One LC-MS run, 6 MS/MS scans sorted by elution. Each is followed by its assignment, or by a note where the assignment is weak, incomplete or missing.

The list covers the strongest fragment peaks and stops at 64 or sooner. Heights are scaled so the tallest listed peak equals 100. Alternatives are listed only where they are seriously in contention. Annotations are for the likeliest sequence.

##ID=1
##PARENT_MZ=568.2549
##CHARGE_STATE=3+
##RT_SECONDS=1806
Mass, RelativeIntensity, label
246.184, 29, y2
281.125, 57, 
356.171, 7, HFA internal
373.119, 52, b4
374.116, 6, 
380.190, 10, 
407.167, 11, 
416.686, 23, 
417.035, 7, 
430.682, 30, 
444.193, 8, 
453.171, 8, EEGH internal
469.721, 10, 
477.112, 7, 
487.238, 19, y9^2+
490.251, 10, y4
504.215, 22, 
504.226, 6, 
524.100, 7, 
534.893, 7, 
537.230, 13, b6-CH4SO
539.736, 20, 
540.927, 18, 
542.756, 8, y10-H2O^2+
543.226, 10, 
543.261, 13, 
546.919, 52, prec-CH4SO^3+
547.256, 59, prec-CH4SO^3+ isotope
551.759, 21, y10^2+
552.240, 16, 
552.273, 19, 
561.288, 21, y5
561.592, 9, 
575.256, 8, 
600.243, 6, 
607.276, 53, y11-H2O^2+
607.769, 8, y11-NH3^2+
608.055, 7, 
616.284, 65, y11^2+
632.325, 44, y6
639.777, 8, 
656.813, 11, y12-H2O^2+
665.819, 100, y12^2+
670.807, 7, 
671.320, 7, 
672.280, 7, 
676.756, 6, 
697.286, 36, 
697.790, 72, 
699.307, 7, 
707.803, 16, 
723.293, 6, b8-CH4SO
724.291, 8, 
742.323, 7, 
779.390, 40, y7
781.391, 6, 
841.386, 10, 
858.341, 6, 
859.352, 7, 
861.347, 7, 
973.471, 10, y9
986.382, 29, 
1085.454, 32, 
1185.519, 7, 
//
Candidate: GN(-nh3)AM(ox)VEEGHFAAEDVK (0.70)

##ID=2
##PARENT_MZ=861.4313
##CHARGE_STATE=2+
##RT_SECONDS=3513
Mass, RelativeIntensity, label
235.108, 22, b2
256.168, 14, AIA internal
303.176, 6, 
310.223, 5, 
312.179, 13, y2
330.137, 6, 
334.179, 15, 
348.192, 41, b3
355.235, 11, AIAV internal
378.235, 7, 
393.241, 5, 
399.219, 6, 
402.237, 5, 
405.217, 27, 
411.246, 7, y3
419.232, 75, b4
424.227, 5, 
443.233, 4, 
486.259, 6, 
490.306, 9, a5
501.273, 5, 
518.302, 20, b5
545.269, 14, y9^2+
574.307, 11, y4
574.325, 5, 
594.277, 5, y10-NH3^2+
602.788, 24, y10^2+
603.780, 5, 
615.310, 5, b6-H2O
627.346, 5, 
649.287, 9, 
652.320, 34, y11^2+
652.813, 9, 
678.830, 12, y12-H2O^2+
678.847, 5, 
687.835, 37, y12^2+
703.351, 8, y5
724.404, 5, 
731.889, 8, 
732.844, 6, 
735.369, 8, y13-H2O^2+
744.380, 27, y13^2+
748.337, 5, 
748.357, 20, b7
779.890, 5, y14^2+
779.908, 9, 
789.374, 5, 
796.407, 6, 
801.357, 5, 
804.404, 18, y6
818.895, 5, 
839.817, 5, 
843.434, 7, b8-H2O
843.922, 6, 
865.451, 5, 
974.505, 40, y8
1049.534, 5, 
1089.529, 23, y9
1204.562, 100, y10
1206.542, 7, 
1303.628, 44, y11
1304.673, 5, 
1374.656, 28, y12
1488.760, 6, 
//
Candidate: YAIAVN(deam)DLGTEYVHR (0.99)
Modified residues: deamidation on N6
Formula: C77H116N20O25
Calculated monoisotopic mass: 1720.8420 Da

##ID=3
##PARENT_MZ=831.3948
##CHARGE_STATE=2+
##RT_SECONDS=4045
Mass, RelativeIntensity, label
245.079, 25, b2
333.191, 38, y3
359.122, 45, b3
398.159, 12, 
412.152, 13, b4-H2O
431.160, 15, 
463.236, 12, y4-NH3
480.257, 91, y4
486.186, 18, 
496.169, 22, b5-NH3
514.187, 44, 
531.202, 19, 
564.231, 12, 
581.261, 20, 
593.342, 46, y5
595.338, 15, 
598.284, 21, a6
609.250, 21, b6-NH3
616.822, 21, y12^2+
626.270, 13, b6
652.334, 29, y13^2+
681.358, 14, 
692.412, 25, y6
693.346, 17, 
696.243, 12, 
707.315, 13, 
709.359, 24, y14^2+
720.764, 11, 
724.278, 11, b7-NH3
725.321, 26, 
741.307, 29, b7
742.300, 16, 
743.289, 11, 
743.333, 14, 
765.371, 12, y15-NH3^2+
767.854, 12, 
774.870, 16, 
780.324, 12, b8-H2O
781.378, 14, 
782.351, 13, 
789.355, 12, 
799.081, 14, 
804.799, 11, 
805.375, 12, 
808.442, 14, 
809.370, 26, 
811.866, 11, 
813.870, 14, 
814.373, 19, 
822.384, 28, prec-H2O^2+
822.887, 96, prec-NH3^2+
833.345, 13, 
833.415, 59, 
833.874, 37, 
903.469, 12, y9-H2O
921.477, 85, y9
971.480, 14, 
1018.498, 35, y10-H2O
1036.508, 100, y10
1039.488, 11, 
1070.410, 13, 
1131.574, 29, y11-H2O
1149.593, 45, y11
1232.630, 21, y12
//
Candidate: DENAT(-h2o)LDGGDVLFTGR (0.80) / DENATLD(-h2o)GGDVLFTGR (0.05)
Localization is not certain.

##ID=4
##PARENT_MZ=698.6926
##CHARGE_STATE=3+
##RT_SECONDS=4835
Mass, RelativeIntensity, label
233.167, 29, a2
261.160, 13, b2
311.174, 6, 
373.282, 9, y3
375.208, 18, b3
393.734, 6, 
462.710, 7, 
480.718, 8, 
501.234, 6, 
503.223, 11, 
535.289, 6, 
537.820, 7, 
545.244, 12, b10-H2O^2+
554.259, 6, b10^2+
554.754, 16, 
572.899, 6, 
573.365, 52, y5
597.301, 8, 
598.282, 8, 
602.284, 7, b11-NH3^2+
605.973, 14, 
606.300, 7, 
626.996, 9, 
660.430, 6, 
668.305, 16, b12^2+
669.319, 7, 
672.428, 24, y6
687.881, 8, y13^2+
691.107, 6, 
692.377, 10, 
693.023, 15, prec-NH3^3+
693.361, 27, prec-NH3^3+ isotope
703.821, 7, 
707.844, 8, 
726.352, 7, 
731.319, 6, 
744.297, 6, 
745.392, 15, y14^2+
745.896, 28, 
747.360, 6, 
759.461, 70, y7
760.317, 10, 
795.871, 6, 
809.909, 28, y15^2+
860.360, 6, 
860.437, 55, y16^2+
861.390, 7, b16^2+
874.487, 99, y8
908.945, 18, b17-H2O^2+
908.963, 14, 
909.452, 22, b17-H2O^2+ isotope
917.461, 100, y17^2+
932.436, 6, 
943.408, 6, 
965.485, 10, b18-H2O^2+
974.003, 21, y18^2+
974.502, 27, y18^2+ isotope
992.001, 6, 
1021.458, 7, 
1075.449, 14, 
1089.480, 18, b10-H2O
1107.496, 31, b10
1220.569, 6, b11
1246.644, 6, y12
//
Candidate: FLNTEDKGDSLDSVEALIK (0.99)
Modified residues: none
Formula: C91H148N22O34
Calculated monoisotopic mass: 2093.0528 Da

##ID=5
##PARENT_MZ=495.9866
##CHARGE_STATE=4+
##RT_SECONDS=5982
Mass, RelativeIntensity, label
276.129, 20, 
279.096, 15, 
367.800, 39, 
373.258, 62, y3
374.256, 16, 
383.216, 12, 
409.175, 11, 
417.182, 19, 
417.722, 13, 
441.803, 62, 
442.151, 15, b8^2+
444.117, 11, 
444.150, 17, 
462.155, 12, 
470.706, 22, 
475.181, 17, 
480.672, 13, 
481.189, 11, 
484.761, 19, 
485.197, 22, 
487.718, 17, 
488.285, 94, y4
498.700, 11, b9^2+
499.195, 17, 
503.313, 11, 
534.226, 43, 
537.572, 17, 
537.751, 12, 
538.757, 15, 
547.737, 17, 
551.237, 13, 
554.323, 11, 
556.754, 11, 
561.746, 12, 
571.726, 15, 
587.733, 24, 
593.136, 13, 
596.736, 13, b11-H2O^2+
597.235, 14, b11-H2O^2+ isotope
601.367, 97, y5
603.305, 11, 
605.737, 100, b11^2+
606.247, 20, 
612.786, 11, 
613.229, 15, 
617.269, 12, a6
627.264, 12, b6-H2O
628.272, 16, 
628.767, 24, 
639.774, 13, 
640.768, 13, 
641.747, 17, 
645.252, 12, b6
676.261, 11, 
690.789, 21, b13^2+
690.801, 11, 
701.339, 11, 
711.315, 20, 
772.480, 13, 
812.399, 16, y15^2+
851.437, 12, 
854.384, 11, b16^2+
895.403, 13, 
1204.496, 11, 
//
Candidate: GHYTEGAELVDAVLDVVR plus a calcium ion in place of two protons (+37.947 Da), site not determined (0.90)

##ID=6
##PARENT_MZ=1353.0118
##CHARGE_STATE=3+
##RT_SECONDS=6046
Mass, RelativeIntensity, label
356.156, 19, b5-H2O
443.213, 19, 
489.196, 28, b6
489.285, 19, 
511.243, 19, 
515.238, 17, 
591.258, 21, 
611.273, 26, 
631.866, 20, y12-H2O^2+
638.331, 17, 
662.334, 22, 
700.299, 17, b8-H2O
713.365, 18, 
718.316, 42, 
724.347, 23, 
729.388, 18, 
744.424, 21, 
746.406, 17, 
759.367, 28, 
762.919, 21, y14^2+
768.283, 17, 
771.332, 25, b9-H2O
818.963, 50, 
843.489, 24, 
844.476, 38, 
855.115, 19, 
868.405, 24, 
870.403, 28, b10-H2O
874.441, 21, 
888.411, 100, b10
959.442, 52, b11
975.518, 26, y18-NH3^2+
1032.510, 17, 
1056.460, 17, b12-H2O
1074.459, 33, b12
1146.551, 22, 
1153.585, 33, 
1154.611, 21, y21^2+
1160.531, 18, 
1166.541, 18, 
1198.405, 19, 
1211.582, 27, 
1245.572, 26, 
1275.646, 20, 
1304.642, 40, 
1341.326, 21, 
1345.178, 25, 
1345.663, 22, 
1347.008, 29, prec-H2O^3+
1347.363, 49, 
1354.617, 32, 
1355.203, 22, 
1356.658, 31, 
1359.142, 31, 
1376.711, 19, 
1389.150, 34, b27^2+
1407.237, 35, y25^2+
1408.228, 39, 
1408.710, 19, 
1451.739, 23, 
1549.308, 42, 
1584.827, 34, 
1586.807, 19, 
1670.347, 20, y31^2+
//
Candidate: SGSAADTQAVADAVTYQLGFHSIELN(deam)EPPLVHTAASLFK (0.25) / SGSAADTQAVADAVTYQLGFHSIELNEPPLVHTAASLFK at M+1 (0.15) / SGSAADTQAVADAVTYQ(deam)LGFHSIELNEPPLVHTAASLFK (0.10)

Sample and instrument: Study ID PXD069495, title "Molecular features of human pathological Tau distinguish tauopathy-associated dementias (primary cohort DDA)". The sample originates from Homo sapiens. Conditions of this sample: material: cerebral cortex; clinical group: chronic traumatic encephalopathy; extract: sarkosyl-insoluble fraction. enzyme=trypsin. Measurements were performed with timsTOF Pro as the instrument.